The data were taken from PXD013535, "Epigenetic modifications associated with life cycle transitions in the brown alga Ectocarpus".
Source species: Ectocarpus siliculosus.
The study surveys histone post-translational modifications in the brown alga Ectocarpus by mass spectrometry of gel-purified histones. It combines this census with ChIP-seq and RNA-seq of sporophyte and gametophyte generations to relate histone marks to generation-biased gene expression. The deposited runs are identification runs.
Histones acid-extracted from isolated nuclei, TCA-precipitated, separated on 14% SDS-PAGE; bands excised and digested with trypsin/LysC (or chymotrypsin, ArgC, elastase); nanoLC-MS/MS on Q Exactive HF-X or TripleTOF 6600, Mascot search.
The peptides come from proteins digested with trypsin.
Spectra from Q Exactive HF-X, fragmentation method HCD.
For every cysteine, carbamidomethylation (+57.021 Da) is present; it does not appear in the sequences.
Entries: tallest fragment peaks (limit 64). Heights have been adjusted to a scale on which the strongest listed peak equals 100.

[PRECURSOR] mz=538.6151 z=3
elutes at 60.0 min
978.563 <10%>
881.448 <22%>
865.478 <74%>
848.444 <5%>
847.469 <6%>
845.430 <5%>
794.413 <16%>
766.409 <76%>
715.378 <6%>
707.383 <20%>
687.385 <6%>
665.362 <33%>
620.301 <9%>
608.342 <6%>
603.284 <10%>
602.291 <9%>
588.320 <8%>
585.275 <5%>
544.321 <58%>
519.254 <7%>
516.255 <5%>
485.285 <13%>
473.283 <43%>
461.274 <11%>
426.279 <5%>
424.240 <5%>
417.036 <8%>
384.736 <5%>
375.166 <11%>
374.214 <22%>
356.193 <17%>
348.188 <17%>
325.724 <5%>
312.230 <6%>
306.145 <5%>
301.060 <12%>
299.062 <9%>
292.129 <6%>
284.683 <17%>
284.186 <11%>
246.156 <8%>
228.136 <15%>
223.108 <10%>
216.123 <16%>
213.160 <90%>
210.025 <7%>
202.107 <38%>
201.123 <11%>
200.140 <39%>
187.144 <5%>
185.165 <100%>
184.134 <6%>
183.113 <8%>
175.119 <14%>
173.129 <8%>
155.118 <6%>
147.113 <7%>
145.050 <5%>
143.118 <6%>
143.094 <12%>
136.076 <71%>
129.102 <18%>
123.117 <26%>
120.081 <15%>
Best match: NIQYTISSYAVQAR
Posterior probability: 99%
Mods: none | Formula: C71H112N20O23 | Monoisotopic mass: 1612.8209 Da | Mass error: +1.6 ppm | Backbone bonds with an ion: 12 of 13 | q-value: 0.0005 | Source protein: Ribulose bisphosphate carboxylase small subunit (rbcS, P24395) | Position in protein: 120-133 | Precursor neutral mass: 1612.823 Da | Stretches of unproven order: N1-I2
Annotated peaks:
immonium Y 136.076
y5 544.321
y4 473.283
a2 200.140
y8 881.448
y3 374.214
y6 707.383
b3 356.193
y7 794.413
b2 228.136
y1 175.119
b5 620.301
b5-18 602.291
y2 246.156
b4 519.254
b6-18 715.378